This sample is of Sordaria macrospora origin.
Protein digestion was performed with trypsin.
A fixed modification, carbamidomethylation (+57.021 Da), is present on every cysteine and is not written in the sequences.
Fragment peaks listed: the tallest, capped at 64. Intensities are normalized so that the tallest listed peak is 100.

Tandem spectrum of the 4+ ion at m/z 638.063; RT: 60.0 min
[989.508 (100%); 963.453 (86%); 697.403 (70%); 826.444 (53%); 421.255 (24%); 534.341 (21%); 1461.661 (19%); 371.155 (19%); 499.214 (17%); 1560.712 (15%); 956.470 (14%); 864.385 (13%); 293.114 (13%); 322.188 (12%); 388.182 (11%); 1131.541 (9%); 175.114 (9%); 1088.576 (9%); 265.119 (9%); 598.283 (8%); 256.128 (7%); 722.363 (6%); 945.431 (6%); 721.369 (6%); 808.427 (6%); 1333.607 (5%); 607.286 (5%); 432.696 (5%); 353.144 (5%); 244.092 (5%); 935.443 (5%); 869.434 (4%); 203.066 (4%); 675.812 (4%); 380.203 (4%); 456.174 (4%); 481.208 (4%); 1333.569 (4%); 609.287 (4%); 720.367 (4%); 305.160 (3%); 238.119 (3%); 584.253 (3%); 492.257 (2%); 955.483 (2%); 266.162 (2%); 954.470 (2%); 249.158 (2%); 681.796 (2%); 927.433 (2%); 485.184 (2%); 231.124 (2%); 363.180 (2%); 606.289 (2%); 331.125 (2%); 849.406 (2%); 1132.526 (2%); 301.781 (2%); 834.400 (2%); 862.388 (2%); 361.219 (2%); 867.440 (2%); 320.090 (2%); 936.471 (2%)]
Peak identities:
internal-SD: 203.066
internal-PAS-18: 238.119
internal-DQ: 244.092
internal-PAS: 256.128
internal-YE-28: 265.119
b2: 266.162
internal-YE: 293.114
y2-17: 305.160
y2: 322.188
internal-SDQ: 331.125
b3-17: 363.180
internal-PASD: 371.155
b3: 380.203
y3: 421.255
b7^2: 432.696
internal-YEY: 456.174
internal-PEEE: 485.184
internal-PASDQ: 499.214
y4: 534.341
internal-PEEEV: 584.253
internal-PASDQV: 598.283
y5: 697.403
y6-18: 808.427
y6: 826.444
b7: 864.385
b8: 963.453
y7: 989.508
y8: 1088.576
b10: 1131.541
b12: 1333.607
b13: 1461.661
Candidate: KHNPEEEVPASDQVYEYIVFR (high, 99%)
Chemical formula: C115H169N29O37
Monoisotopic mass: 2548.2234 Da
Intensity explained: 80%
Protein match: Uncharacterized protein (SMACR_08244, A0A8S8ZPA0)
Protein positions: 47-67
Neutral mass: 2548.223 Da
Order not shown by the fragments: K1-H2, P4-E7, P9-A10, S11-D12, F20-R21
Probable co-eluting peptide: DGM[+15.9949]SFLDMSVR, 2+, precursor 637.28. Ions: b3 320.090, y3 361.219, y4 492.257, y5 607.286, y6 720.367, y7 867.440, y8 954.470